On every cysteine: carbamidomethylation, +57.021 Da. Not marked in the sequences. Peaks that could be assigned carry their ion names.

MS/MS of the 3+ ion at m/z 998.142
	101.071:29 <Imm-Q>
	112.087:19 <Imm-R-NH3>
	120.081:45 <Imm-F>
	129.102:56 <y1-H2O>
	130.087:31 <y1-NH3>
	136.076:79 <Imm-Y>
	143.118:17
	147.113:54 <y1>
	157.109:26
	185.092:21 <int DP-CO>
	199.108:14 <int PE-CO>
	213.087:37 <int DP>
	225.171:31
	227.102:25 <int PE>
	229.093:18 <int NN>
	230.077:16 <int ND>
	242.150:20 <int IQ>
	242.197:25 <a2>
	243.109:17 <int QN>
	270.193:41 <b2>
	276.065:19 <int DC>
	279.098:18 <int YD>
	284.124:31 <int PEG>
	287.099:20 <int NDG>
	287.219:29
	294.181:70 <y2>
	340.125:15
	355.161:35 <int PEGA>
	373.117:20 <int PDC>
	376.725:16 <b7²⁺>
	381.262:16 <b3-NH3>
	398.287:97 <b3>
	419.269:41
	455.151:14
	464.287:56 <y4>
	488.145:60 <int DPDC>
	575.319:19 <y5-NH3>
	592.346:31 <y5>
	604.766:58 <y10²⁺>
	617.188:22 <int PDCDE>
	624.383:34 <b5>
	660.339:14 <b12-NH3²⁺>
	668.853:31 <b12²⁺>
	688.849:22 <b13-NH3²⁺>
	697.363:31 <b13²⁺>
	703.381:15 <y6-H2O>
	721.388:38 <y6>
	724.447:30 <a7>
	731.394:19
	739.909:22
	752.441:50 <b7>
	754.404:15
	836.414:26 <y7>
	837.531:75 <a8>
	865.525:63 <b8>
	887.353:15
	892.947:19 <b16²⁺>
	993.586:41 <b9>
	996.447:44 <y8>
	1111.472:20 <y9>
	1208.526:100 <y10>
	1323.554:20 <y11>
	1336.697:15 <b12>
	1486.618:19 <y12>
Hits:
1) RIKPEGAIQNNDGLYDPDCDEQGLFK, 99%
Molecular formula: C128H198N36O45S
Monoisotopic mass: 2991.4032 Da
Explained intensity: 88%
Bond coverage: 19 of 25
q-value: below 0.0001
Neutral mass: 2991.404 Da
Residues whose order the peaks leave open: R1-I2, P4-E5, G6-A7, N10-D12, G23-L24

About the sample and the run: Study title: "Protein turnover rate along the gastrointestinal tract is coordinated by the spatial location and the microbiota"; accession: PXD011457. The biological material was derived from Mus musculus. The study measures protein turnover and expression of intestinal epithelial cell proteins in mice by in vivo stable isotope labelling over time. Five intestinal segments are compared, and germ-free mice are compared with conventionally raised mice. Sample conditions: fraction: SAX fraction pH 3. The enzyme used for digestion was trypsin. Precursor fragmentation: HCD.